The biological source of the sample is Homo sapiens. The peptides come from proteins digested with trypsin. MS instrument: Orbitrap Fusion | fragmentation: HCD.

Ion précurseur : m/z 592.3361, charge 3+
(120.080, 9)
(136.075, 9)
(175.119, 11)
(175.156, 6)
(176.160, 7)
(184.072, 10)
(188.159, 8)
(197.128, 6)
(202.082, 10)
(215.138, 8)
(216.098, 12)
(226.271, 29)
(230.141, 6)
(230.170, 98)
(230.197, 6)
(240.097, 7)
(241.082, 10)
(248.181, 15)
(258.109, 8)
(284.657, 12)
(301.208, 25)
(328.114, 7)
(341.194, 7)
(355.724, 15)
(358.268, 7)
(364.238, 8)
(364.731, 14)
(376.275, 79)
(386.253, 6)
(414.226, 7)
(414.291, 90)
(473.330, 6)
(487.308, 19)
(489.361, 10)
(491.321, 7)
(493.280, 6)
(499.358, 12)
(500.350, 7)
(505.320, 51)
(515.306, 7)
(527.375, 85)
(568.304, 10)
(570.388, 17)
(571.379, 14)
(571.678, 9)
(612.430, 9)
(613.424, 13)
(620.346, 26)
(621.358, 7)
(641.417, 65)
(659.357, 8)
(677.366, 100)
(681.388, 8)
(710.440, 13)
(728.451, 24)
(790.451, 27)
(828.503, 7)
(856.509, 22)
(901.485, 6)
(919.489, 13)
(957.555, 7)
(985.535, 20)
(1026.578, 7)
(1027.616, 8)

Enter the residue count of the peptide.
The peptide has 12 residues.

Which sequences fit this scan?
[TMT6plex]-ALINSQELGDEK[TMT6plex] - 0.99

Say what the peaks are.
- internal-NS-H2O, 184.072
- internal-NS, 202.082
- internal-SQ, 216.098
- whole tag, 230.170
- internal-QE-H2O, 240.097
- internal-QE, 258.109
- b1, 301.208
- y1-H2O, 358.268
- y1, 376.275
- b2, 414.291
- y2-H2O, 487.308
- y2, 505.320
- b3, 527.375
- a4, 613.424
- y3, 620.346
- b4, 641.417
- y4-H2O, 659.357
- y4, 677.366
- b5-H2O, 710.440
- b5, 728.451
- y5, 790.451
- b6, 856.509
- y6-H2O, 901.485
- y6, 919.489

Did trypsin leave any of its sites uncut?
It has none.